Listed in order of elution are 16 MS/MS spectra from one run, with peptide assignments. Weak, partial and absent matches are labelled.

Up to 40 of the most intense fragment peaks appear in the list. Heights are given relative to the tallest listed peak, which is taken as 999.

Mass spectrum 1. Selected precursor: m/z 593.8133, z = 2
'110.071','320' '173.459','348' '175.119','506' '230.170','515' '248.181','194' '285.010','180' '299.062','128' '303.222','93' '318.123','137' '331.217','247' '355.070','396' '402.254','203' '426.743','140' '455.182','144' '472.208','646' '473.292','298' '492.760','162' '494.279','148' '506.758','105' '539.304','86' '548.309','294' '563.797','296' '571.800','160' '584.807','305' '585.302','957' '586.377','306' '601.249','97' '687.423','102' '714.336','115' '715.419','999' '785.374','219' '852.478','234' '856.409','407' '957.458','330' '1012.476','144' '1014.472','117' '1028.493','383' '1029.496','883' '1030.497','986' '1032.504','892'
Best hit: [+229.1629]-TAALEHC[+57.0215]R
Estimated probability: 99%
Calculated monoisotopic mass: 1185.6127 Da; Neutral mass: 1185.612 Da
Peak identities: 110.07 imm H | 175.12 y1 | 230.17 cleaved tag | 303.22 a1 | 318.12 y2-17 | 331.22 b1 | 402.25 b2 | 426.74 b6^2 | 455.18 y3-17 | 472.21 y3 | 473.29 b3 | 506.76 b7^2 | 584.81 parent-18^2 | 585.30 parent-17^2 | 586.38 b4 | 601.25 y4 | 687.42 a5 | 714.34 y5 | 715.42 b5 | 785.37 y6 | 852.48 b6 | 856.41 y7

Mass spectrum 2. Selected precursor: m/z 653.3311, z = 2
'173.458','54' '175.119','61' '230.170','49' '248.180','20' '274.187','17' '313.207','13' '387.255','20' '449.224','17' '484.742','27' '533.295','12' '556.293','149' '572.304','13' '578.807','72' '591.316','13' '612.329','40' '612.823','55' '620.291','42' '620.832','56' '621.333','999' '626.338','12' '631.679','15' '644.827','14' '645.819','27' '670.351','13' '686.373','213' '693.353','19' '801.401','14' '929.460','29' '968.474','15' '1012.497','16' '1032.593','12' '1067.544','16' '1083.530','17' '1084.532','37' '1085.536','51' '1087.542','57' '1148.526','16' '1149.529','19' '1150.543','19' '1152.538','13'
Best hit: [+229.1629]-M[+15.9949]QN[+0.9840]HFGAVR
Estimated probability: 99%
Calculated monoisotopic mass: 1304.6498 Da; Neutral mass: 1304.648 Da
Peak identities: 175.12 y1 | 230.17 cleaved tag | 274.19 y2 | 556.29 b3-64 | 620.29 b3 | 621.33 parent-64^2 | 686.37 y6 | 693.35 b4-64 | 801.40 y7 | 929.46 y8 | 968.47 b7-64 | 1067.54 b8-64

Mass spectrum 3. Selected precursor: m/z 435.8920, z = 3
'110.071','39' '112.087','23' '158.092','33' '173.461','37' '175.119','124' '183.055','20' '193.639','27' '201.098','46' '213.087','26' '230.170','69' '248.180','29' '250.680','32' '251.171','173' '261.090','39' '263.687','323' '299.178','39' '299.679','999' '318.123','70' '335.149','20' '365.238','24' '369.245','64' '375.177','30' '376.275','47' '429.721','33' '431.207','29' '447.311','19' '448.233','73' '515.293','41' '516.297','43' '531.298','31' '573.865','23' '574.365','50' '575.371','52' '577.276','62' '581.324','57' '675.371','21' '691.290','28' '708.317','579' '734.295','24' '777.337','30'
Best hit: [+229.1629]-RPN[+0.9840]MELC[+57.0215]R
Estimated probability: 99%
Calculated monoisotopic mass: 1304.6532 Da; Neutral mass: 1304.654 Da
Peak identities: 112.09 imm R-17 | 158.09 y1-17 | 175.12 y1 | 193.64 b1^2 | 213.09 internal-PN[+0.9840] | 230.17 cleaved tag | 261.09 internal-ME | 299.68 b3^2 | 318.12 y2-17 | 335.15 y2 | 429.72 b5^2 | 431.21 y3-17 | 448.23 y3 | 577.28 y4 | 581.32 b3-17 | 691.29 y5-17 | 708.32 y5

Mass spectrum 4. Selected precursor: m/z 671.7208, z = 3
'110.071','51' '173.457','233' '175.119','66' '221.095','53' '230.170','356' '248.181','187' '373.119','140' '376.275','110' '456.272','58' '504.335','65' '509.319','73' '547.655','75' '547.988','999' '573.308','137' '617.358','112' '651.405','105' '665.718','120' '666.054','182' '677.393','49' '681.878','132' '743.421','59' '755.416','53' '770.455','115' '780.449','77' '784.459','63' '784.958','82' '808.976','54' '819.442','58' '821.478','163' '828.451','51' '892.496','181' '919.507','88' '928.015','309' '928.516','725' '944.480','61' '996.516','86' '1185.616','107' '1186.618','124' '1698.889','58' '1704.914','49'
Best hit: [+229.1629]-SETLK[+229.1629]SEEFQK[+229.1629]
Estimated probability: 99%
Calculated monoisotopic mass: 2012.1399 Da; Neutral mass: 2012.141 Da
Peak identities: 230.17 cleaved tag | 376.28 y1 | 504.34 y2 | 509.32 b5^2 | 617.36 b7^2 | 651.41 y3 | 665.72 parent-18^3 | 666.05 parent-17^3 | 677.39 y7^2 | 681.88 b8^2 | 755.42 b9^2 | 780.45 y4 | 784.46 y9^2 | 784.96 y9^2 13C | 819.44 b10^2 | 996.52 y6

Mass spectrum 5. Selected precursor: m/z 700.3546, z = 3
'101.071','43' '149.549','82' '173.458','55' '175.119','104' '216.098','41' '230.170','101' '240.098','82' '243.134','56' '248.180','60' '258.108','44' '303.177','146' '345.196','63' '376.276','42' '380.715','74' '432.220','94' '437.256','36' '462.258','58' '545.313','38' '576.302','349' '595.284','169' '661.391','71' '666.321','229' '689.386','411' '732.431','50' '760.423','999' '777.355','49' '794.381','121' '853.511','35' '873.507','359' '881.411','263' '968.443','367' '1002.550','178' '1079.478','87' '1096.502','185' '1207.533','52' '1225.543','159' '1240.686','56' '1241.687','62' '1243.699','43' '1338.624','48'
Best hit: [+229.1629]-TMNLAIEQSSQAYEQR isolated at M+1
Estimated probability: 99%
Calculated monoisotopic mass: 2097.0364 Da; Neutral mass: 2098.042 Da (M+1 peak)
Peak identities: 101.07 imm Q | 175.12 y1 | 216.10 internal-QS | 230.17 cleaved tag | 240.10 internal-EQ-18 | 243.13 internal-IE | 258.11 internal-EQ | 303.18 y2 | 432.22 y3 | 462.26 b2 | 576.30 b3 | 595.28 y4 | 661.39 a4 | 666.32 y5 | 689.39 b4 | 732.43 a5 | 760.42 b5 | 777.36 y6-17 | 794.38 y6 | 873.51 b6 | 881.41 y7 | 968.44 y8 | 1002.55 b7 | 1079.48 y9-17 | 1096.50 y9 | 1207.53 y10-18 | 1225.54 y10 | 1338.62 y11

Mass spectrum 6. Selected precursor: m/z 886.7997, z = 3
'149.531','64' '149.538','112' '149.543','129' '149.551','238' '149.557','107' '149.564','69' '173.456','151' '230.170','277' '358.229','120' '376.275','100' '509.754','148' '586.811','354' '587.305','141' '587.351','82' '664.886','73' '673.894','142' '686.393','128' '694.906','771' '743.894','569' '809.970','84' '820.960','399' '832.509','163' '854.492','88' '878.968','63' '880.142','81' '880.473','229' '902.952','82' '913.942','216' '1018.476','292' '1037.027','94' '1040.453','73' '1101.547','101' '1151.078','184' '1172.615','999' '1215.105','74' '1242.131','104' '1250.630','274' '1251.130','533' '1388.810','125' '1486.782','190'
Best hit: [+229.1629]-QVEGMEDWK[+229.1629]QDSQLQK[+229.1629], carrying a sodium ion in place of a proton (+21.982 Da) at an undetermined site
Estimated probability: 40%
Neutral mass: 2657.377 Da
Peak identities: 230.17 cleaved tag | 358.23 b1 | 376.28 y1 | 809.97 y9^2 | 832.51 y5 | 913.94 b11^2 | 1037.03 y13^2 | 1040.45 b7 | 1101.55 y14^2 | 1151.08 y15^2

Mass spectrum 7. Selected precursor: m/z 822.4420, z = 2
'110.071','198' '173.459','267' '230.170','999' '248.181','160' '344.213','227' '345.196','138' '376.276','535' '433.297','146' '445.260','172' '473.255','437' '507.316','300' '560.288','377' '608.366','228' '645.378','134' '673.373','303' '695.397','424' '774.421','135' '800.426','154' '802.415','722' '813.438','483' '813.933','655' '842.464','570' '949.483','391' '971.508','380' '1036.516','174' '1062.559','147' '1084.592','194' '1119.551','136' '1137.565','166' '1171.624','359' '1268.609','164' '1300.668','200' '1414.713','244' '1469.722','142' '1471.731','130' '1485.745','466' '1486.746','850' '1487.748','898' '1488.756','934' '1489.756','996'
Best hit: [+229.1629]-N[+0.9840]QSLEFSTMK[+229.1629]
Estimated probability: 50%
Next best: [+229.1629]-NQ[+0.9840]SLEFSTMK[+229.1629] (50%)
The site of the modification is ambiguous.
Neutral mass: 1642.869 Da
Peak identities for the first candidate: 230.17 cleaved tag | 345.20 b1 | 376.28 y1 | 445.26 a2 | 473.26 b2 | 507.32 y2 | 560.29 b3 | 608.37 y3 | 645.38 a4 | 673.37 b4 | 695.40 y4 | 774.42 a5 | 802.42 b5 | 813.44 parent-18^2 | 813.93 parent-17^2 | 842.46 y5 | 949.48 b6 | 971.51 y6 | 1036.52 b7 | 1084.59 y7 | 1119.55 b8-18 | 1137.57 b8 | 1171.62 y8 | 1268.61 b9

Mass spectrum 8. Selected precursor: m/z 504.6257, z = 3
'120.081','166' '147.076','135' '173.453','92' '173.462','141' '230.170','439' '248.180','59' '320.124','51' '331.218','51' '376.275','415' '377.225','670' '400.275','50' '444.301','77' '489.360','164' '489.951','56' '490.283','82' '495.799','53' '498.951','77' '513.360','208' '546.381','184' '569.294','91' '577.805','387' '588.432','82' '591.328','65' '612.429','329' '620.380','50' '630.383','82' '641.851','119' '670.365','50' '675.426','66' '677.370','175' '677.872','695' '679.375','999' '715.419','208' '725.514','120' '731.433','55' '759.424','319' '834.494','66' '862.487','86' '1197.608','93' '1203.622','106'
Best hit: not identified
Neutral mass: 1510.855 Da

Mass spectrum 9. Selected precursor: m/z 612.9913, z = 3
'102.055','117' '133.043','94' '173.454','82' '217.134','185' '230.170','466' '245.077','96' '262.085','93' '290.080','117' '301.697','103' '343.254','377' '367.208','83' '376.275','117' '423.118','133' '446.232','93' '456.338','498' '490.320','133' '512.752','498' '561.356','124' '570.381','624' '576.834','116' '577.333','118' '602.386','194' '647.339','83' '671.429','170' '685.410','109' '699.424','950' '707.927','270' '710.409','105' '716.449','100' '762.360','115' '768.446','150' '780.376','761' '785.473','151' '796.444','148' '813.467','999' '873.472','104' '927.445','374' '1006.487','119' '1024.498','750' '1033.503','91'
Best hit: [+229.1629]-LLNENPFK[+229.1629]C[+57.0215]ED
Estimated probability: 99%
Calculated monoisotopic mass: 1835.9493 Da; Neutral mass: 1835.952 Da
Peak identities: 102.06 imm E | 133.04 imm C(cam) | 230.17 cleaved tag | 245.08 y2-18 | 262.09 internal-C[+57.0215]E-28 | 290.08 internal-C[+57.0215]E | 343.25 b1 | 423.12 y3 | 456.34 b2 | 512.75 y6^2 | 570.38 b3 | 602.39 internal-PFK[+229.1629] | 647.34 internal-K[+229.1629]C[+57.0215]E | 671.43 a4 | 699.42 b4 | 707.93 b8^2 | 762.36 y4-18 | 780.38 y4 | 785.47 a5 | 796.44 b5-17 | 813.47 b5 | 927.45 y5 | 1006.49 y6-18 | 1024.50 y6

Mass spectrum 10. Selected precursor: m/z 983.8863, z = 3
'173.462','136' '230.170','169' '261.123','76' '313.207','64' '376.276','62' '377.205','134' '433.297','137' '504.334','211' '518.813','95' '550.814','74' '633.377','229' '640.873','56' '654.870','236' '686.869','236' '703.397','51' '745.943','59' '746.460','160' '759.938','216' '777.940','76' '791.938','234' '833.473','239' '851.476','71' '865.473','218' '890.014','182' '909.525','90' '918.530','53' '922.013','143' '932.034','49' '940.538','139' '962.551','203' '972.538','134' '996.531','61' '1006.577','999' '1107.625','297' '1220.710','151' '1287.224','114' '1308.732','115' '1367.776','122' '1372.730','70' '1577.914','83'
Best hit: [+229.1629]-M[+15.9949]PPK[+229.1629]GDSGQPLFLTPYIEAGK[+229.1629]
Estimated probability: 99%
Calculated monoisotopic mass: 2948.6290 Da; Neutral mass: 2948.637 Da
Peak identities: 230.17 cleaved tag | 261.12 internal-PY | 376.28 y1 | 377.21 b1 | 433.30 y2 | 504.33 y3 | 550.81 b6^2 | 633.38 y4 | 686.87 b9^2 | 746.46 y5 | 791.94 b11^2 | 865.47 b12^2 | 909.53 y6 | 922.01 b13^2 | 962.55 parent-64^3 | 972.54 b14^2 | 1006.58 y7 | 1107.63 y8 | 1220.71 y9 | 1287.22 y20^2 | 1308.73 b9-64 | 1367.78 y10 | 1372.73 b9 | 1577.91 y12

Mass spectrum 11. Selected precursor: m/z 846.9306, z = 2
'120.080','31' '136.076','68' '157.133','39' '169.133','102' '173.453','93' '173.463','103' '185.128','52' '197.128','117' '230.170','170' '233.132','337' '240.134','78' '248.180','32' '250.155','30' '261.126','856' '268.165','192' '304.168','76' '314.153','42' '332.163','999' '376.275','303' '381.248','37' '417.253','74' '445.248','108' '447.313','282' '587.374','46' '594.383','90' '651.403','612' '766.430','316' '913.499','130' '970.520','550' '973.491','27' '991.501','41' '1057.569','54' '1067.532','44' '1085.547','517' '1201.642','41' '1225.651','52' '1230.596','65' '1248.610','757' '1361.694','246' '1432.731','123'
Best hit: M[+15.9949]LAIYDGFDGFAK[+229.1629]
Estimated probability: 99%
Calculated monoisotopic mass: 1691.8432 Da; Neutral mass: 1691.847 Da
Peak identities: 120.08 imm F | 136.08 imm Y | 157.13 internal-LA-28 | 185.13 internal-LA | 197.13 b2-64 | 230.17 cleaved tag | 233.13 a2 | 261.13 b2 | 268.17 b3-64 | 304.17 a3 | 314.15 b3-18 | 332.16 b3 | 376.28 y1 | 381.25 b4-64 | 417.25 a4 | 445.25 b4 | 447.31 y2 | 594.38 y3 | 651.40 y4 | 766.43 y5 | 913.50 y6 | 970.52 y7 | 1067.53 y8-18 | 1085.55 y8 | 1230.60 y9-18 | 1248.61 y9 | 1361.69 y10 | 1432.73 y11

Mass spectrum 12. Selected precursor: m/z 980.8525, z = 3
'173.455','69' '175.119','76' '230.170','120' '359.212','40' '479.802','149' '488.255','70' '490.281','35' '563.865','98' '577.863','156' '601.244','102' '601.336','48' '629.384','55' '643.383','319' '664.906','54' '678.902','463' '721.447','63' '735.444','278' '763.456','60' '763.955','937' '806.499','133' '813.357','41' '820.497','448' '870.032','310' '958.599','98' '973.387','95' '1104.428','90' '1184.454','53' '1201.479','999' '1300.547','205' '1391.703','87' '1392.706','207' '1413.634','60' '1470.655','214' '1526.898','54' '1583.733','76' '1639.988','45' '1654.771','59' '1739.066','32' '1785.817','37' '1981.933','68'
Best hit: [+229.1629]-EEIK[+229.1629]PVMALGIVPMC[+57.0215]SYQMER isolated at M+1
Estimated probability: 99%
Calculated monoisotopic mass: 2938.5194 Da; Neutral mass: 2939.536 Da (M+1 peak)
Peak identities: 175.12 y1 | 230.17 cleaved tag | 359.21 b1 | 479.80 b4^2 | 488.26 b2 | 577.86 b6^2 | 601.24 y9^2 | 601.34 b3 | 643.38 b7^2 | 678.90 b8^2 | 735.44 b9^2 | 763.96 b10^2 | 813.36 y6 | 820.50 b11^2 | 870.03 b12^2 | 958.60 b4 | 973.39 y7 | 1104.43 y8 | 1184.45 y9-17 | 1201.48 y9 | 1300.55 y10 | 1413.63 y11 | 1470.66 y12 | 1526.90 b10 | 1583.73 y13 | 1639.99 b11 | 1654.77 y14 | 1739.07 b12 | 1785.82 y15 | 1981.93 y17

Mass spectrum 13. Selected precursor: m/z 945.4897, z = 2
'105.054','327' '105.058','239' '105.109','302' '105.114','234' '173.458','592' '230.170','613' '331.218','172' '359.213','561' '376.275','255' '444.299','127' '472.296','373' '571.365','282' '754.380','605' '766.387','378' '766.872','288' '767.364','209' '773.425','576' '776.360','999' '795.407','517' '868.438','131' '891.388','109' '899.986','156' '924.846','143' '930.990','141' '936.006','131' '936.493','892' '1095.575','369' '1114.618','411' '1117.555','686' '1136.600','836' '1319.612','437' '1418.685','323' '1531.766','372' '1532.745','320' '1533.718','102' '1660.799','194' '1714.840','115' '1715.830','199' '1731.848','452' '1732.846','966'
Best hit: [+229.1629]-EIVSDLIDSC[+57.0215]MK[+229.1629] plus a sodium ion in place of a proton (+21.982 Da), site not determined
Estimated probability: 90%
Neutral mass: 1888.965 Da
Peak identities: 230.17 cleaved tag | 331.22 a1 | 359.21 b1 | 376.28 y1 | 444.30 a2 | 472.30 b2 | 571.37 b3 | 754.38 y4 | 766.39 y11^2 | 773.43 b5 | 891.39 y5 | 936.49 parent-18^2 | 1117.56 y7 | 1136.60 b8 | 1319.61 y9 | 1418.69 y10 | 1531.77 y11

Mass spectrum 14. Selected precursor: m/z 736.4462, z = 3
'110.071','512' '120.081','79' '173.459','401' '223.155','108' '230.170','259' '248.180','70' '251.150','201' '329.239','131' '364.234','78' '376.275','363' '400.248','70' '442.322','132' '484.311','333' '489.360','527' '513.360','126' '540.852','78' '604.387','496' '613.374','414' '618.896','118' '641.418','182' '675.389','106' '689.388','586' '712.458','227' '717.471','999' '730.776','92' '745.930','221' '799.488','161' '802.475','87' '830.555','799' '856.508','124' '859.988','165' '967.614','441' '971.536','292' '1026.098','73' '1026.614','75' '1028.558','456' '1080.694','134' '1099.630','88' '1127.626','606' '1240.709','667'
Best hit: [+229.1629]-VLAQASGN[+0.9840]GVIHLLDLK[+229.1629]
Estimated probability: 99%
Calculated monoisotopic mass: 2206.3091 Da; Neutral mass: 2206.317 Da
Peak identities: 110.07 imm H | 223.16 internal-IH-28 | 230.17 cleaved tag | 251.15 internal-IH | 329.24 b1 | 364.23 internal-IHL | 376.28 y1 | 442.32 b2 | 484.31 y6^2 | 489.36 y2 | 513.36 b3 | 540.85 y7^2 | 604.39 y3 | 618.90 y9^2 | 641.42 b4 | 689.39 b12^2 | 712.46 b5 | 717.47 y4 | 745.93 b13^2 | 799.49 b6 | 802.48 b14^2 | 830.56 y5 | 856.51 b7 | 859.99 b15^2 | 967.61 y6 | 971.54 b8 | 1028.56 b9 | 1080.69 y7 | 1099.63 a10 | 1127.63 b10 | 1240.71 b11

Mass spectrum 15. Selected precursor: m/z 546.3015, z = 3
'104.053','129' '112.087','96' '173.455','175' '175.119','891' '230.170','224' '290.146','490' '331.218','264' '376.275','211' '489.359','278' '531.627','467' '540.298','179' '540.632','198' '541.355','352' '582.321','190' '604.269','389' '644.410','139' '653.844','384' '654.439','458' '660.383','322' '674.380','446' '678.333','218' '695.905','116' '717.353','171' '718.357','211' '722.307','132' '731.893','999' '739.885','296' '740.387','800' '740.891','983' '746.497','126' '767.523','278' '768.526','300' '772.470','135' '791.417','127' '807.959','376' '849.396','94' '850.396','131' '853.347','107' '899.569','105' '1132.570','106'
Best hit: no confident match
Neutral mass: 1635.883 Da

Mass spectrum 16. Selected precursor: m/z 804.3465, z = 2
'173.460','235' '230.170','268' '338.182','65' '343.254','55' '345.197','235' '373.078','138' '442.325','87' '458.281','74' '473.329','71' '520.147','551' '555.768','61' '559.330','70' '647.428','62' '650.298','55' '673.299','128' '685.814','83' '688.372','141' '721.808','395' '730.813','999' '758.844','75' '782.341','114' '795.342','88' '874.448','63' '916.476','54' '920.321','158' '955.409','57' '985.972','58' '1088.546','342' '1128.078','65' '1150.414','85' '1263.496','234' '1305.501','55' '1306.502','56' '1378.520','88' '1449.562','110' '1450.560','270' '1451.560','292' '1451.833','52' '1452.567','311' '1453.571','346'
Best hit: [+229.1629]-DLTEWVDGC[+57.0215]DF, carrying a sodium ion in place of a proton (+21.982 Da) at an undetermined site
Estimated probability: 90%
Neutral mass: 1606.678 Da
Peak identities: 230.17 cleaved tag | 345.20 b1 | 458.28 b2 | 520.15 y4 | 559.33 b3 | 688.37 b4 | 795.34 parent-18^2 | 874.45 b5 | 920.32 y7 | 1088.55 b7 | 1150.41 y9 | 1263.50 y10

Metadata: Derived from Homo sapiens. The study asks why semen from a short ejaculatory abstinence gives better sperm quality and IVF outcomes. Normal men gave a semen sample after 3–7 days of abstinence and a second one after 1–3 hours, and sperm proteomes and protein lysine modifications were compared between the two abstinence periods. The sample: material: sperm from semen; clinical group: normal. Protein digestion was performed with trypsin. The mass spectrometer used was Orbitrap Fusion, with HCD as the fragmentation method.